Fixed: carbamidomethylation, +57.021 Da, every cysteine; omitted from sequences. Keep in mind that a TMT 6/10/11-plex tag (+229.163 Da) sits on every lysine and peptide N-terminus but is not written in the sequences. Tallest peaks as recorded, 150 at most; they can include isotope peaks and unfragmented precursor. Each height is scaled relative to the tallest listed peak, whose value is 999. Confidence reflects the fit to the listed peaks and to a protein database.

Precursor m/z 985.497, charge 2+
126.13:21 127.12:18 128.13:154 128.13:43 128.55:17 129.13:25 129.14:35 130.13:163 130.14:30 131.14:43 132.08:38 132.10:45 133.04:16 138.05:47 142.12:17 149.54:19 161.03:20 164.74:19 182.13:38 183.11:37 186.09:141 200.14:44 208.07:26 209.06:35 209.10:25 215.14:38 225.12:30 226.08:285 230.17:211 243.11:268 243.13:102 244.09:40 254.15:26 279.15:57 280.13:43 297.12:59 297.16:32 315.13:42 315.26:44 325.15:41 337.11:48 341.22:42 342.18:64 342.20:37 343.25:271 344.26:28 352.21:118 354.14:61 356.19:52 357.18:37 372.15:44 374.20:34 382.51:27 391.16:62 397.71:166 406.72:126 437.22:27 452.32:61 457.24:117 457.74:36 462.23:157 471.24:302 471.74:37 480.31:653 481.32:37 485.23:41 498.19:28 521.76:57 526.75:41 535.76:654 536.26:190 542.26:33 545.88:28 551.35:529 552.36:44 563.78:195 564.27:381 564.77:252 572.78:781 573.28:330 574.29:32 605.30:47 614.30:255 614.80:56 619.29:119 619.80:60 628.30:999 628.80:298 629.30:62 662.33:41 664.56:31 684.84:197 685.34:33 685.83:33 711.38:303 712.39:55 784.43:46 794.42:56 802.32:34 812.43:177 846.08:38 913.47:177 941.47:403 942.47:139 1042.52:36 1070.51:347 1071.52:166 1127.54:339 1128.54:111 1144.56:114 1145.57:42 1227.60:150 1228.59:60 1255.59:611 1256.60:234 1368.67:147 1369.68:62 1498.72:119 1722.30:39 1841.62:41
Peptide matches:
- LHACTEEGQLENQVI [high, 99%]
Molecular formula: C80[13C]4H137N22[15N]O29S
Calculated mass: 1968.9778 Da
Explained intensity: 71%
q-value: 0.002
Protein: Sorting nexin-27 (SNX27, Q96L92)
Taxon: Homo sapiens
Precursor neutral mass: 1968.979 Da
Order taken from the database: E11-V14
Assignments: 126.13 tag reporter, 127.12 tag reporter, 128.13 tag reporter, 128.13 tag reporter, 129.13 tag reporter, 129.14 tag reporter, 130.13 tag reporter, 130.14 tag reporter, 131.14 tag reporter, 132.10 y_1, 186.09 GQ internal, 209.10 HA internal, 215.14 LE-CO internal, 225.12 LE-H2O internal, 226.08 EN-H2O internal, 230.17 cleaved tag, 243.11 NQ internal, 243.13 LE internal, 244.09 EN internal, 297.12 EGQ-H2O internal, 315.13 EGQ internal, 315.26 a_1, 341.22 y_3-H2O, 342.18 NQV internal, 343.25 b_1, 344.26 b_1 M+1, 354.14 ENQ-H2O internal, 357.18 LEN internal, 372.15 ENQ internal, 452.32 a_2, 480.31 b_2, 481.32 b_2 M+1, 485.23 QLEN internal, 526.75 b_7-H2O++, 535.76 b_7++, 536.26 b_7++ M+1, 551.35 b_3, 552.36 b_3 M+1, 564.27 b_8++, 564.77 b_8++ M+1, 619.29 b_9-H2O++, 619.80 b_9-H2O++ M+1, 628.30 b_9++, 628.80 b_9++ M+1, 629.30 b_9++ M+2, 684.84 b_10++, 685.34 b_10++ M+1, 711.38 b_4, 712.39 b_4 M+1, 784.43 a_5, 794.42 b_5-H2O, 812.43 b_5, 913.47 a_6, 941.47 b_6, 942.47 b_6 M+1, 1042.52 a_7, 1070.51 b_7, 1071.52 b_7 M+1, 1127.54 b_8, 1128.54 b_8 M+1, 1227.60 a_9, 1228.59 a_9 M+1, 1255.59 b_9, 1256.60 b_9 M+1, 1368.67 b_10, 1369.68 b_10 M+1

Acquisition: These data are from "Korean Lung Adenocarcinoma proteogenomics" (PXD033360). The sample derives from Homo sapiens. Cryo-pulverized tissue lysed in 8 M urea, reduced, alkylated, LysC/trypsin digested, TMT 10-plex labelled, high-pH reversed-phase fractionated (24 fractions), nanoLC C18 50 cm, 180 min gradient, Q Exactive DDA HCD. Digestion: trypsin. The instrument was Q Exactive, and the fragmentation method was HCD.